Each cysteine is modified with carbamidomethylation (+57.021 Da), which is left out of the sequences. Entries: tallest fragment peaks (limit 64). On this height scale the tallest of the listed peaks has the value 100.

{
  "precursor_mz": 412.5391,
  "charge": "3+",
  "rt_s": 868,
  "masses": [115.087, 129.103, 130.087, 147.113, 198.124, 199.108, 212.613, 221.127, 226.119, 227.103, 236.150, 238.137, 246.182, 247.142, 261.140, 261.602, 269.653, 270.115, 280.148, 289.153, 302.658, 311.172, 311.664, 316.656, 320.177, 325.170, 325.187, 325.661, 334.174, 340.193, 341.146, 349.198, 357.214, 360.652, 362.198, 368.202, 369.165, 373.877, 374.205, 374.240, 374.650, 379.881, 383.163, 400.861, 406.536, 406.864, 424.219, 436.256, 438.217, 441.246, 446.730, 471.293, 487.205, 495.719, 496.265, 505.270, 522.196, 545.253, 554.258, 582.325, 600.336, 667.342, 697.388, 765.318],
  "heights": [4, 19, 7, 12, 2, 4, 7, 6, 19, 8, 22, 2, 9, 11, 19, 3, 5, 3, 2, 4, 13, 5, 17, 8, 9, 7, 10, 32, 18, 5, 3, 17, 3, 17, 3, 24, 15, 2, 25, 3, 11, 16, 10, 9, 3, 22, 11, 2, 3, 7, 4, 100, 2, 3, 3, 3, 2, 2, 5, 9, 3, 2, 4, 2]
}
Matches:
- KKDS[+79.9663]PEPQVK (confidence 99%)
Formula: C50H87N14O20P; Mass error: -0.3 ppm; Explained intensity: 61%; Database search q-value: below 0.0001; Protein: Calmin (CLMN, Q96JQ2); Protein's organism: Homo sapiens
Assigned peaks: 147.113 y1 +K | 246.182 y2 +V | 374.240 y3 +Q | 471.293 y4 +P | 236.150 y4++ | 600.336 y5 +E | 697.388 y6 +P | 349.198 y6++ | 554.258 y9++ +KDS[+79.9663] | 129.103 b2++ +KK | 270.115 b4++ +DS[+79.9663] | 765.318 b6 +PE | 383.163 b6++ | 495.719 b8++ +PQ | 545.253 b9++ +V | 130.087 y1-NH3 | 357.214 y3-NH3 | 582.325 y5-H2O | 340.193 y6-H2O++ | 505.270 y9-H3PO4++ | 441.246 b4-H3PO4 | 522.196 b4-NH3 | 221.127 b4-H3PO4++ | 261.602 b4-NH3++ | 269.653 b5-H3PO4++ | 667.342 b6-H3PO4 | 334.174 b6-H3PO4++ | 374.650 b6-NH3++ | 446.730 b8-H3PO4++ | 487.205 b8-NH3++ | 496.265 b9-H3PO4++ | 379.881 parent-H3PO4+++ | 406.536 parent-H2O+++ | 406.864 parent-NH3+++ | 198.124 int(PQ-CO) | 199.108 int(PE-CO) | 226.119 int(PQ) | 227.103 int(PE) | 325.187 int(PQV)

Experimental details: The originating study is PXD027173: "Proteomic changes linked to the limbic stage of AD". In terms of species, the sample is from Homo sapiens. Recorded for this sample: material: brain tissue, entorhinal cortex; clinical group: Alzheimer's disease (Braak stage III-IV); extract: Fe(III)-IMAC phosphopeptide enrichment. The peptides come from proteins digested with trypsin. MS2 spectra: HCD, acquired on Q Exactive HF.